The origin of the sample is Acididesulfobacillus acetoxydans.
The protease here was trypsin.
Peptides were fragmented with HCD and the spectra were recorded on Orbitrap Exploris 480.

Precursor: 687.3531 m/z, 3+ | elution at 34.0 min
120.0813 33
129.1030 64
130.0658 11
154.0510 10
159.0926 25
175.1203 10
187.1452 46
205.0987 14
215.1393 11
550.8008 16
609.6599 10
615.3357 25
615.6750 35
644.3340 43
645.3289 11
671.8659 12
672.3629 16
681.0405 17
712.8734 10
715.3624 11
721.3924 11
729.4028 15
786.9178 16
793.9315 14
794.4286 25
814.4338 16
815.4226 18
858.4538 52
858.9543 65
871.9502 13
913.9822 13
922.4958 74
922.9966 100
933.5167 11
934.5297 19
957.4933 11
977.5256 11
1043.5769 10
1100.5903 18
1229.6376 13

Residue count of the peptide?
19 residues in total.

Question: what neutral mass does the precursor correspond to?
With 1.00728 as the proton mass, (m/z − 1.00728) × 3 = 2059.037 Da.

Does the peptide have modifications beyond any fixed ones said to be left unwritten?
None.

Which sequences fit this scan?
FGLDGEVLEGPAMQALEKR
Conf.: 90%
Not ruled out: none

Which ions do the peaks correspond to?
175.1203 y1+ +R, 1043.5769 y9+, 1100.5903 y10+ +G, 550.8008 y10++, 1229.6376 y11+ +E, 671.8659 y12++ +L, 721.3924 y13++ +V, 814.4338 y15++ +GE, 871.9502 y16++ +D, 205.0987 b2+ +FG, 858.4538 y7-NH3+, 120.0813 immonium F, 672.3629 y12++ iso1

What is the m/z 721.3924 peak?
m/z 721.3924 is identified as y13++, representing the last 13 residues (VLEGPAMQALEKR), charge 2+.

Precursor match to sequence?
The mass error is -1.6 ppm, as the calculated m/z is 687.3542.